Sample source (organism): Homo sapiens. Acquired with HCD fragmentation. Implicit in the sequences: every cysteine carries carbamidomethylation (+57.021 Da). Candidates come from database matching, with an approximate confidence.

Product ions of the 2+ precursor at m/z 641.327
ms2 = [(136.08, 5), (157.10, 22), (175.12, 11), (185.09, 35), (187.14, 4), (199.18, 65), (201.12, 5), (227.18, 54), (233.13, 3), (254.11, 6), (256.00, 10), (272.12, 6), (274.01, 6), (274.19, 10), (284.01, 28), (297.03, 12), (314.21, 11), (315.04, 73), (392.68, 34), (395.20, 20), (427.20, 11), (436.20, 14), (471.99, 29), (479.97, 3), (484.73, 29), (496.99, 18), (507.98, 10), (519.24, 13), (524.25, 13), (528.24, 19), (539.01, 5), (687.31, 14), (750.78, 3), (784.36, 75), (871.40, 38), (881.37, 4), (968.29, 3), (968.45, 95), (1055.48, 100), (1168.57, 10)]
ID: ILSPSPYEGYR 99%
Explained intensity: 76%
Bonds covered: 9 of 10
Protein match: Oxidative stress-induced growth inhibitor 1 (OSGIN1, Q9UJX0)
Location: 349-359
Matched peaks: y9 at 1055.48, y8 at 968.45, y6 at 784.36, a2 at 199.18, b2 at 227.18, y7 at 871.40, int. SP at 185.09, y6++ at 392.68, y8++ at 484.73, int. SP-CO at 157.10, y3 at 395.20, y9++ at 528.24, y7++ at 436.20, y5 at 687.31, y4 at 524.25, y9-H2O++ at 519.24, b3 at 314.21, y7-H2O++ at 427.20, y1 at 175.12, y10 at 1168.57, int. SPS at 272.12, int. SPS-H2O at 254.11, Imm-Y at 136.08, int. LS at 201.12